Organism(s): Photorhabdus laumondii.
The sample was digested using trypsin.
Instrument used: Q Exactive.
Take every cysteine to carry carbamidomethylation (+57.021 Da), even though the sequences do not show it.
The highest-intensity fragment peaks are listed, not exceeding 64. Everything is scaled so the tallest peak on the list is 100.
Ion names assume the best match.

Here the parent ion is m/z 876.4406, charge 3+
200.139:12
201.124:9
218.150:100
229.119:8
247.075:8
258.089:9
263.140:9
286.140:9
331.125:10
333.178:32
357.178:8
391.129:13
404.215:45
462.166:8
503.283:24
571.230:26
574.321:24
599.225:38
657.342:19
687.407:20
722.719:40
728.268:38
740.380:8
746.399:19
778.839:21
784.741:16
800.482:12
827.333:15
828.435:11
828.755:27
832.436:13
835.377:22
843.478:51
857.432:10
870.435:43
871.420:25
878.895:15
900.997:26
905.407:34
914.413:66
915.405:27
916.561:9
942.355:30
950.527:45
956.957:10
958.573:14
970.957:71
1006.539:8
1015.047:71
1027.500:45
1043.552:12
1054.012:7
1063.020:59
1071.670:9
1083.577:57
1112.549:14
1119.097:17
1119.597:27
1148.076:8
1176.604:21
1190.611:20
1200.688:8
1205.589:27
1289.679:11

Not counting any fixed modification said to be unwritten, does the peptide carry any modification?
None to report.

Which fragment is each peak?
y2+ +AK = 218.150; y3+ +D = 333.178; y4+ +A = 404.215; y5+ +V = 503.283; y6+ +A = 574.321; y7+ +L = 687.407; y8+ +I = 800.482; y12+ = 1200.688; y16++ = 843.478; y17++ +D = 900.997; y18++ +V = 950.527; y19++ +E = 1015.047; y20++ +H = 1083.577; y21++ +A = 1119.097; y22++ +D = 1176.604; y22+++ = 784.741; y24+++ +SM = 857.432; b4+ = 391.129; b5+ +A = 462.166; b6+ +H = 599.225; b7+ +E = 728.268; b8+ +V = 827.333; b9+ +D = 942.355; b14++ = 778.839; b15++ +I = 835.377; b16++ +S = 878.895; b17++ +A = 914.413; b18++ +I = 970.957; b19++ +L = 1027.500; b20++ +A = 1063.020; b21++ +V = 1112.549; b22++ +A = 1148.076; b23++ +D = 1205.589; y2-H2O+ = 200.139; y2-NH3+ = 201.124; y19-NH3++ = 1006.539; b3-H2O+ = 258.089; b17-H2O++ = 905.407; b20-H2O++ = 1054.012; a6+ = 571.230; prec-H2O+++ = 870.435; int EV = 229.119; int MD = 247.075; int VAD = 286.140; int AVAD = 357.178; y21++ isotope = 1119.597

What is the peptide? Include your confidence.
GSMDAHEVDSLREEISAILAVADAK
P(correct): 99%
Could also be: none in contention